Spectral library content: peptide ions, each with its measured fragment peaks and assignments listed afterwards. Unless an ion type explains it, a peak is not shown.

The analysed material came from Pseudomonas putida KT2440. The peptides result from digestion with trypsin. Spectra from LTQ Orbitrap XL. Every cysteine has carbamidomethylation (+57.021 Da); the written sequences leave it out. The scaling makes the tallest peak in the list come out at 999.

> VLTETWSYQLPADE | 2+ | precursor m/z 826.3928
136.075	41	Imm-Y
141.101	130	int. PA-CO
148.060	86	y1
169.096	257	int. PA
185.164	35	a2
187.144	23	int. LT-CO
213.159	23	b2
215.139	24	int. LT
245.076	25	y2-H2O
263.086	186	y2
284.123	327	int. PAD
334.121	26	y3
413.164	42	y4-H2O
431.176	999	y4
544.260	157	y5
712.366	38	b6-H2O
1090.512	25	b9-H2O
1108.522	35	b9
1221.618	26	b10
Chance of being right: 90%

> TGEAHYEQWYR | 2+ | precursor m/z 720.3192
110.071	262	Imm-H
159.075	126	b2
175.119	544	y1
209.102	64	int. AH
288.119	248	b3
496.212	291	b5
541.242	618	y7++
576.764	141	y8++
652.318	64	y4
669.794	58	y10++
711.811	60	precursor-NH3++
781.359	317	y5
944.422	999	y6
1081.476	329	y7
Chance of being right: 99%